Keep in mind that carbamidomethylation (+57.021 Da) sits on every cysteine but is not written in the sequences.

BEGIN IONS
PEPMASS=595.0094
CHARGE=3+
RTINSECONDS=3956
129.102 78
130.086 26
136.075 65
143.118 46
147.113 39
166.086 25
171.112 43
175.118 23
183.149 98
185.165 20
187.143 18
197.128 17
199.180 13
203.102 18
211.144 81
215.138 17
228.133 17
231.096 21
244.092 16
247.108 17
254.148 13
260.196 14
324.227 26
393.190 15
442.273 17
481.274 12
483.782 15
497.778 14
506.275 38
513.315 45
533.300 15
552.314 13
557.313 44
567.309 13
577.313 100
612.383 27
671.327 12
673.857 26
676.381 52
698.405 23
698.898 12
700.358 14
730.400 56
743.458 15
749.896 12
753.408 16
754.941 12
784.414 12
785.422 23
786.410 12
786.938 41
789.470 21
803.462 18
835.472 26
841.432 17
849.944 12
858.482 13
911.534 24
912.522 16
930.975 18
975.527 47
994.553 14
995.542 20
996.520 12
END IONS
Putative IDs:
* LPIINEKGELVALM[+15.9949]AR | 0.99
PTMs: oxidation on M14; Formula: C79H139N21O23S; Intensity explained: 59%; Taxon: Nasonia vitripennis; Precursor neutral mass: 1782.006 Da
Identified fragments: y1 175.118, y3 393.190, y4 506.275, y5 577.313, y6 676.381, y7 789.470, y9 975.527, y10^2 552.314, y12^2 673.857, y13^2 730.400, y14^2 786.938, y15^2 835.472, y15^3 557.313, b2 211.144, b3 324.227, b9 994.553, b9^2 497.778, y4-64 442.273, y5-64 513.315, y6-64 612.383, y9-64 911.534, y13-64^2 698.405, y14-64^2 754.941, a2 183.149, int VA-28 143.118, int VA 171.112, int IN 228.133, int NE 244.092, int PIINE 567.309

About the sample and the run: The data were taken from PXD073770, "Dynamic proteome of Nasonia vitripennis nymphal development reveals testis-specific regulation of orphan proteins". The biological material was derived from Nasonia vitripennis. Proteolysis was carried out with trypsin. Instrument for these spectra: Q Exactive HF.